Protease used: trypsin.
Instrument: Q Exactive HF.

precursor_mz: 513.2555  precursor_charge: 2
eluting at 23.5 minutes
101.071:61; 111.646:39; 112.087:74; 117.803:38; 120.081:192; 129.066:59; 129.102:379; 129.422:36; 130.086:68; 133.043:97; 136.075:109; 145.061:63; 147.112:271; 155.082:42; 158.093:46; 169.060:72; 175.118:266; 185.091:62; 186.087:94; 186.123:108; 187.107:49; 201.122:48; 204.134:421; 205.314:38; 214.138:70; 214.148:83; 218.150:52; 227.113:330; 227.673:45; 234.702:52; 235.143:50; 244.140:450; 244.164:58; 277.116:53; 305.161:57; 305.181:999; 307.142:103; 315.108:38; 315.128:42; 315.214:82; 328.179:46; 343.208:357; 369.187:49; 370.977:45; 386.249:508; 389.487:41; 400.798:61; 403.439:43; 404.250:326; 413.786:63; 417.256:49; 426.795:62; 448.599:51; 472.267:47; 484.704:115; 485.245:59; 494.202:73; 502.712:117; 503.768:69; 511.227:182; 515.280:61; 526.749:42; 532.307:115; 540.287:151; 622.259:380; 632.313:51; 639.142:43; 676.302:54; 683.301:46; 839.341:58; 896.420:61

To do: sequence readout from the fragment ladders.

The neutral mass of the precursor (m/z 513.2555, 2+) is 1024.496 Da.

For the y series, read from the C-terminus and start from water plus a proton (19.018):
y1 147.112: +128.094 = K
y2 204.134: +57.022 = G
y3 305.181: +101.047 = T
y4 404.250: +99.069 = V
y5 532.307: +128.057 = Q
y6 683.301: +150.994 = C(+47.98)
Between the last y ion and the whole peptide (MH+): 342.20 = residues left unassigned

Here is the b series, read from the N-terminus and starting from a proton (1.007):
b2 244.140: +243.133 = a gap (could be D + K, or R + S, in either order)
b3 343.208: +99.068 = V
b4 494.202: +150.994 = C(+47.98)
b5 622.259: +128.057 = Q

Together the steps give [gap 243.133]VC(triox)QVTGK, with each open stretch written as its mass.

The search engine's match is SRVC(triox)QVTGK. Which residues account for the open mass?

243.133 Da is SR, whose residues add up to 243.133.
Total: 1024.497 Da calculated, 1024.496 Da from the precursor.

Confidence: probable
Ion assignments:
101.07,immonium Q
112.09,immonium R-NH3
129.10,y1-H2O
130.09,y1-NH3
147.11,y1
186.12,y2-H2O
187.11,y2-NH3
201.12,internal VT
204.13,y2
227.11,b2-NH3
244.14,b2
305.18,y3
315.21,a3
343.21,b3
404.25,y4
494.20,b4
515.28,y5-NH3
532.31,y5
622.26,b5
683.30,y6